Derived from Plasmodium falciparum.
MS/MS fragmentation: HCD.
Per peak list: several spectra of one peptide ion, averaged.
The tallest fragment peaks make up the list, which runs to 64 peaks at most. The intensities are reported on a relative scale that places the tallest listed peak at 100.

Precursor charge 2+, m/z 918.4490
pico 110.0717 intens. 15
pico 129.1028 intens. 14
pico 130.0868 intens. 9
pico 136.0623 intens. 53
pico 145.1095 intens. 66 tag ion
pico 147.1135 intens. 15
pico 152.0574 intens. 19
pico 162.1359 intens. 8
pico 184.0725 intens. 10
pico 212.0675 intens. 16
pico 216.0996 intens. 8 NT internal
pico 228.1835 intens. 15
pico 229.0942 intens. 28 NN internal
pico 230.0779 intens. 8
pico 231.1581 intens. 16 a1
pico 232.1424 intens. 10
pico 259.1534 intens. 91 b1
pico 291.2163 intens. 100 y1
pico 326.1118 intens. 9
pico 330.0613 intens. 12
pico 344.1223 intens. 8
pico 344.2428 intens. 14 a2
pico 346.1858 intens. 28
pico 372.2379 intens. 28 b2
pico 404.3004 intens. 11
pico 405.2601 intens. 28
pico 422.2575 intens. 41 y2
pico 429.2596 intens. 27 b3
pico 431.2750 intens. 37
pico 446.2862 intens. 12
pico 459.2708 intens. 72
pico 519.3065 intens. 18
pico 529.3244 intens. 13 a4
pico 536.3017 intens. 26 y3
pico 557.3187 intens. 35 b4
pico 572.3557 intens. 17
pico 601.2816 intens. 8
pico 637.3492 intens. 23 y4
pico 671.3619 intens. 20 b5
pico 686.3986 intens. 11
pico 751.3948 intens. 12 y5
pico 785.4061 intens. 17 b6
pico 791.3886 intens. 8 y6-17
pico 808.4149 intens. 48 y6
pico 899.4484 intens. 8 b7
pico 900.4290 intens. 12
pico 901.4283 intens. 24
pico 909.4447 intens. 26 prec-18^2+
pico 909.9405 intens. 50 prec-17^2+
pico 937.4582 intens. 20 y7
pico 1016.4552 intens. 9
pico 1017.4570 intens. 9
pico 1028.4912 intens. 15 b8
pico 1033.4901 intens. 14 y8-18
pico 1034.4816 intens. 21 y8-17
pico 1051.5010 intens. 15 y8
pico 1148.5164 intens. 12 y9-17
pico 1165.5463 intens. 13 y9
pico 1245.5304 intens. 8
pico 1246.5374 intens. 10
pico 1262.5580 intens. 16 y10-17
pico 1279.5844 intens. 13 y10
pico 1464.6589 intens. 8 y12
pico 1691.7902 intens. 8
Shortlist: {"(+144.10)-NLGQNNNEGNTNMK(+144.10)": 0.99}
Molecular formula: C67[13C]6H122N24[15N]2O27S | Bonds covered: 13 of 13 | Protein match: Uncharacterized protein MAL13P1.336 (MAL13P1.336, Q8ID39) | Residues: 463-476 | Protein's organism: Plasmodium falciparum | Order not fixed by the main ion series: none